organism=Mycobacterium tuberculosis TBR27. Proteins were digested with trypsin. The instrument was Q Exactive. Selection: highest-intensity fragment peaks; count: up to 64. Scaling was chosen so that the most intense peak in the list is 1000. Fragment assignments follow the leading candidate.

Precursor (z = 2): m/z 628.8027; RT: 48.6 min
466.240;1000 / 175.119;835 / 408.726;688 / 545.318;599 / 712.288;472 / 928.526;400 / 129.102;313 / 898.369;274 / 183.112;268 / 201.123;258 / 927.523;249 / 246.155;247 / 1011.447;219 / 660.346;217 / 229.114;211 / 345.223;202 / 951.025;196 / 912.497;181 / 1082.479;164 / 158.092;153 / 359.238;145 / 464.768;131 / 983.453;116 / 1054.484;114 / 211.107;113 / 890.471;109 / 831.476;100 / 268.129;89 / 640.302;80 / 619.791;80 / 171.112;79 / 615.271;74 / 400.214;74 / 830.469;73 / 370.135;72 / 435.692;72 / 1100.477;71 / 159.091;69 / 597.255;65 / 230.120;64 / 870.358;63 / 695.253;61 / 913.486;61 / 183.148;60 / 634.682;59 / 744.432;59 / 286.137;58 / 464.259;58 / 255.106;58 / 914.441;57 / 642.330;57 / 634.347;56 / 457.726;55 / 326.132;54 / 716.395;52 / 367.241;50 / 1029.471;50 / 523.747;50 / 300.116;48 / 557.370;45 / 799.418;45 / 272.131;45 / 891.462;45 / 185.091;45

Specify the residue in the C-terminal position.
It is arginine (R).

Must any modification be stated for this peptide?
Yes, this peptide has cyclisation to pyroglutamate on the N-terminus.

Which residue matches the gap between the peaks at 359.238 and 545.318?
The interval measures 186.080 and matches tryptophan (W), residue mass 186.079.

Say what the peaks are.
175.119  y1
246.155  y2
359.238  y3
545.318  y4
660.346  y5
408.726  y6 2+
466.240  y7 2+
523.747  y8 2+
211.107  b2
326.132  b3
597.255  b5
712.288  b6
898.369  b7
1011.447  b8
1082.479  b9
158.092  y1-NH3
642.330  y5-H2O
799.418  y6-NH3
400.214  y6-NH3 2+
914.441  y7-NH3
457.726  y7-NH3 2+
1029.471  y8-NH3
695.253  b6-NH3
183.112  a2
983.453  a8
1054.484  a9
619.791  precursor-H2O 2+
272.131  DR internal
159.091  Imm-W

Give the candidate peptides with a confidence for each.
(-17.03)-QVDDRDWIAR, 0.99

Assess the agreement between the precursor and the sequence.
The m/z calculates to 628.8046, so the error is -2.9 ppm.

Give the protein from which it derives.
Iron-dependent extradiol dioxygenase (hsaC, P9WNW7), residues 273 to 282.

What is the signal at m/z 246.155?
m/z 246.155 is y2: the last 2 residues (AR), charge 1+.

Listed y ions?
y1, y2, y3, y4, y5, y6, y7 and y8.